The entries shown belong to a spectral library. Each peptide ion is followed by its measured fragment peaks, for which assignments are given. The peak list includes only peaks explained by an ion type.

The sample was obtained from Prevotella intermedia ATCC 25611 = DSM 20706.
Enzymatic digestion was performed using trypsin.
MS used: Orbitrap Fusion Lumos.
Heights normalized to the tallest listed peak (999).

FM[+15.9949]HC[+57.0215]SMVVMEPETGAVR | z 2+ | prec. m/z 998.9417
110.071	352	imm(H)
120.080	65	imm(F)
175.119	179	y1
270.103	51	int(HC[+57.0215]-28)
295.112	46	b2
298.097	330	int(HC[+57.0215])
368.172	378	b3-64
379.111	81	int(C[+57.0215]SM)
385.129	74	int(HC[+57.0215]S)
402.246	64	y4
432.170	164	b3
445.133	57	int(M[+15.9949]HC[+57.0215])
486.267	46	y5-17
503.293	259	y5
516.170	67	int(HC[+57.0215]SM)
528.203	117	b4-64
555.278	52	int(PETGAV)
564.206	67	a4
592.199	80	b4
615.237	219	b5-64
661.221	51	b5-18
679.233	53	b5
712.365	75	y7-17
729.389	999	y7
746.275	107	b6-64
810.277	78	b6
845.343	146	b7-64
851.889	198	y15^2
852.390	250	y15^2 13C
858.431	315	y8
881.346	56	a7
909.343	141	b7
944.412	85	b8-64
966.943	103	precursor-64^2
989.472	786	y9
1008.411	84	b8
1075.448	58	b9-64
1088.540	911	y10
1187.608	530	y11
1318.647	350	y12
1387.668	41	y13-18
1388.670	43	y13-18 13C
1405.680	912	y13
1565.710	660	y14
1702.769	141	y15
Match probability: 99%

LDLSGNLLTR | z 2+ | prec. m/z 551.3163
86.097	999	imm(L/I)
175.120	135	y1
201.125	301	a2
229.120	449	b2
276.169	73	y2
371.715	68	y7-18^2
389.253	143	y3
673.404	557	y6
760.437	835	y7
873.521	513	y8
988.549	352	y9
Match probability: 99%